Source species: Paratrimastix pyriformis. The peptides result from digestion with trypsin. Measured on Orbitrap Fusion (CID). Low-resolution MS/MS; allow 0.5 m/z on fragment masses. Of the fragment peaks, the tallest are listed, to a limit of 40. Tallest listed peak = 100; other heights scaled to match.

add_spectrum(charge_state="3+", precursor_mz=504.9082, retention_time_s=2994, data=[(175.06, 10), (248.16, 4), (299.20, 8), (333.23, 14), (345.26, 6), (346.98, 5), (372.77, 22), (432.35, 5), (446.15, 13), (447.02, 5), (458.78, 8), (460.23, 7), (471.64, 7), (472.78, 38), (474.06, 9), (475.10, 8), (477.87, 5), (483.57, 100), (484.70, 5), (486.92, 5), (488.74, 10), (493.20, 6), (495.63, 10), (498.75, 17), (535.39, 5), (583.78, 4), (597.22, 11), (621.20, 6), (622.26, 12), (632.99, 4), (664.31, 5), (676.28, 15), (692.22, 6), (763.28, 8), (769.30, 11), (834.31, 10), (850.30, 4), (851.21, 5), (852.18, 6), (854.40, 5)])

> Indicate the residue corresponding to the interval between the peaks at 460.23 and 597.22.
The peaks are 136.99 apart, matching histidine (H) with residue mass 137.06.

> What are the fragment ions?
175.06,y1
346.98,y3
622.26,y5
769.30,y6
458.78,y7 2+
460.23,b2
597.22,b3
299.20,b3 2+
372.77,b4 2+
446.15,b5 2+
583.78,b7 2+

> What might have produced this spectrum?
(tmt)-TEHM(ox)FFQGDR
How sure: confident, 99%

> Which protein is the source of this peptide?
pyruvate, phosphate dikinase (PAPYR_9710, A0ABQ8UCJ7), residues 611 to 620.

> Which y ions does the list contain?
y1, y3, y5, y6 and y7.

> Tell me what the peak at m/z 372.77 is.
It is b4 2+ at m/z 372.77: the first 4 residues (TEHM), charge 2+.